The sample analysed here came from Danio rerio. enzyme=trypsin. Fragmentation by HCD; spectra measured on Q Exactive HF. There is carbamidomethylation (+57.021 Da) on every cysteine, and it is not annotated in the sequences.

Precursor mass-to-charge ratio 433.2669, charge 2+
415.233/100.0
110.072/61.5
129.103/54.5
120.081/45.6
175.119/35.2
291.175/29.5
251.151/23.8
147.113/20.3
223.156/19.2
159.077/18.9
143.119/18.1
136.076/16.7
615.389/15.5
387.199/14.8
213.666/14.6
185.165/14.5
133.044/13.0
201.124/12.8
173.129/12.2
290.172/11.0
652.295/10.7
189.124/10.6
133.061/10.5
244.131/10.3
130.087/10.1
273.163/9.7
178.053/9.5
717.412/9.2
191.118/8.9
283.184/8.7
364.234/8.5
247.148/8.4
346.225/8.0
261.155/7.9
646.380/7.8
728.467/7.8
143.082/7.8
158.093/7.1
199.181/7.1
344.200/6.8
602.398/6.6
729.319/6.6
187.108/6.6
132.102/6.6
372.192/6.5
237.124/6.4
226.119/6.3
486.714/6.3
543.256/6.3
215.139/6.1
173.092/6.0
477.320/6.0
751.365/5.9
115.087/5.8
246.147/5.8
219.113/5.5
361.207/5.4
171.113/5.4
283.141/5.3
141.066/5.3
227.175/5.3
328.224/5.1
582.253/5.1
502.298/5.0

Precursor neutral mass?
The value is 864.519 Da, the product of (m/z − 1.00728) and 2.

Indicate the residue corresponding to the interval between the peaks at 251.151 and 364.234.
The match is leucine or isoleucine (L/I): gap 113.083, residue mass 113.084.

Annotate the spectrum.
110.072  imm(H)
129.103  y_1-H2O
130.087  y_1-NH3
147.113  y_1
223.156  a_2
244.131  y_2-NH3
251.151  b_2
261.155  y_2
346.225  b_3-H2O
364.234  b_3
372.192  y_3-NH3
477.320  b_4
502.298  y_4
615.389  y_5
728.467  y_6

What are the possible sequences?
1. HLLIQNK: 0.99

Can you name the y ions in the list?
y1, y2, y4, y5 and y6.

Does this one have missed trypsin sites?
None.